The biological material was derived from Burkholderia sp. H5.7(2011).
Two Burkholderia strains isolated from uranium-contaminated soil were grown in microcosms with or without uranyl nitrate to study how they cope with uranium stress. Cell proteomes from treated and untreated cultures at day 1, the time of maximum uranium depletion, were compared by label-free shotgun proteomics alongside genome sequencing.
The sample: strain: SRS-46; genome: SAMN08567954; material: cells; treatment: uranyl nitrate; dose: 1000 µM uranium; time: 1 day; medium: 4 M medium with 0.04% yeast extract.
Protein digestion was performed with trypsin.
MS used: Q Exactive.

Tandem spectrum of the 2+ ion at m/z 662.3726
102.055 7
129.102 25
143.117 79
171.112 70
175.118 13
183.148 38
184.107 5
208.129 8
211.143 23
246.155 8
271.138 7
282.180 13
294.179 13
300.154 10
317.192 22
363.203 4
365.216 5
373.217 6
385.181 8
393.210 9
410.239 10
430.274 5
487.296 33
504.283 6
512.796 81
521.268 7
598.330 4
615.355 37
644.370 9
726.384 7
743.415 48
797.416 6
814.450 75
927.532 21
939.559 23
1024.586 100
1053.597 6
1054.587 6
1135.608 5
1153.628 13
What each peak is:
175.118 → y1 +R
246.155 → y2 +A
317.192 → y3 +A
430.274 → y4 +I
487.296 → y5 +G
615.355 → y6 +Q
743.415 → y7 +Q
814.450 → y8 +A
927.532 → y9 +L
1024.586 → y10 +P
512.796 → y10^2
1153.628 → y11 +E
171.112 → b2 +AV
300.154 → b3 +E
598.330 → y6-NH3
726.384 → y7-NH3
797.416 → y8-NH3
504.283 → y10-NH3^2
1135.608 → y11-H2O
143.117 → a2
183.148 → int. PL-CO
211.143 → int. PL
282.180 → int. PLA
385.181 → int. AQQG
410.239 → int. PLAQ
102.055 → imm(E)
Proposed peptide: AVEPLAQQGIAAR
Confidence: firm, 99%
Modified residues: none
Molecular formula: C57H98N18O18
Precursor mass error: -0.0 ppm
Bond coverage: 11 of 12
Precursor neutral mass: 1322.731 Da